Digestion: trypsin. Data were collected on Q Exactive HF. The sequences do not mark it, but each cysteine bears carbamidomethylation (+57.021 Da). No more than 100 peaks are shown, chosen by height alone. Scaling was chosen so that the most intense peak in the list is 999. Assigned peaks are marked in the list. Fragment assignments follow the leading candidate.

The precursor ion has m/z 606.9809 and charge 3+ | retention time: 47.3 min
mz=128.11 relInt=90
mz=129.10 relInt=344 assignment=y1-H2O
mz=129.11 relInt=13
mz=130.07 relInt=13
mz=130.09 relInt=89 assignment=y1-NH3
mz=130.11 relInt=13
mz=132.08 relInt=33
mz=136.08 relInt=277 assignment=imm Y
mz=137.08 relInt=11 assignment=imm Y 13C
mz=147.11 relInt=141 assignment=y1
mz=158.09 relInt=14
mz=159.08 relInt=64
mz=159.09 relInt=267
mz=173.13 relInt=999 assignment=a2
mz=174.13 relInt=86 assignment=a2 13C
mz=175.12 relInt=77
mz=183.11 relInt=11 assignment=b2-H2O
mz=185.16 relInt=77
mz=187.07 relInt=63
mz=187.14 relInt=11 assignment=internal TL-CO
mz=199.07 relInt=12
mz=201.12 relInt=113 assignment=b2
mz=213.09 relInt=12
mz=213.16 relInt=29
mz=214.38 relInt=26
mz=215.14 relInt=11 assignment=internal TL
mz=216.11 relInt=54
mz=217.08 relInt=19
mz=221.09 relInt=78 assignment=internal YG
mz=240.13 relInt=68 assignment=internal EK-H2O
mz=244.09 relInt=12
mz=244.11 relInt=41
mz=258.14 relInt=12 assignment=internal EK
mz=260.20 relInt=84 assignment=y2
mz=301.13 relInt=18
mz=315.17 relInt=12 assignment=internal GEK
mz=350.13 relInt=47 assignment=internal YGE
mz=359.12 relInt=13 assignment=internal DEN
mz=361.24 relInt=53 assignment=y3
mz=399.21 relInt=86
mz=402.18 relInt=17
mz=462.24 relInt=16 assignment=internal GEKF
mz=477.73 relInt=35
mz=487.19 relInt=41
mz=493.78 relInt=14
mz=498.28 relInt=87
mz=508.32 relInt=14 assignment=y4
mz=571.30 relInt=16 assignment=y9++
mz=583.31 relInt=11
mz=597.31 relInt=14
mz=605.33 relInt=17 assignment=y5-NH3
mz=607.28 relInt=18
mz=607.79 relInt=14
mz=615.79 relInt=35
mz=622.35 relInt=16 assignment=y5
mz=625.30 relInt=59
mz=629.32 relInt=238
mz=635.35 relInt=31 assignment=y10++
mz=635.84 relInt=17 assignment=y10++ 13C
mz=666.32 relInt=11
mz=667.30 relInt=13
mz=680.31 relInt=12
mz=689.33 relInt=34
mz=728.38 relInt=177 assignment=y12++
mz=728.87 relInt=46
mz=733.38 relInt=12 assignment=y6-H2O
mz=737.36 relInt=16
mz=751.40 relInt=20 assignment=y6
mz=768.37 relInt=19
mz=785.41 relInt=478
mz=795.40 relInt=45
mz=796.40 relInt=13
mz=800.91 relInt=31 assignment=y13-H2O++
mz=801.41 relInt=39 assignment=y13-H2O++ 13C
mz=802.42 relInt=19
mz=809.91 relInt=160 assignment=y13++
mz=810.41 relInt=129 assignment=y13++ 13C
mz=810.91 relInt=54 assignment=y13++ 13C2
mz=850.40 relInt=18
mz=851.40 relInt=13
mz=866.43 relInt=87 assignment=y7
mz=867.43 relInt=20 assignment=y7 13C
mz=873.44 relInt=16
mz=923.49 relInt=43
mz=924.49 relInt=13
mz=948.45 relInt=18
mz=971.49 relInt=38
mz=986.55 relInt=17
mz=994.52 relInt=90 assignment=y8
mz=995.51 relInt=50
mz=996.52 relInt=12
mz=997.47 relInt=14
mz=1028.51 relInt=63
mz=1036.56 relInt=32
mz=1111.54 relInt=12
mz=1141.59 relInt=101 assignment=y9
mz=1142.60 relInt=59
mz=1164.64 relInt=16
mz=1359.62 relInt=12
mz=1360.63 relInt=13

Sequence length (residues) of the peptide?
15 residues in total.

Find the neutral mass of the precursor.
From (m/z − 1.00728) × 3 we get 1817.921 Da.

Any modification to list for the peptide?
No reportable modification.

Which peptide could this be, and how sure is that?
SIYGEKFKDENFTLK - 99%
Looks chimeric with: DAGWGVMVSHR, charge 2, m/z 607.79; its peaks: y1 175.12, b2 187.07, y3 399.21, b5 487.19, y4 498.28, y5 629.32, y7 785.41, y8 971.49, y9 1028.51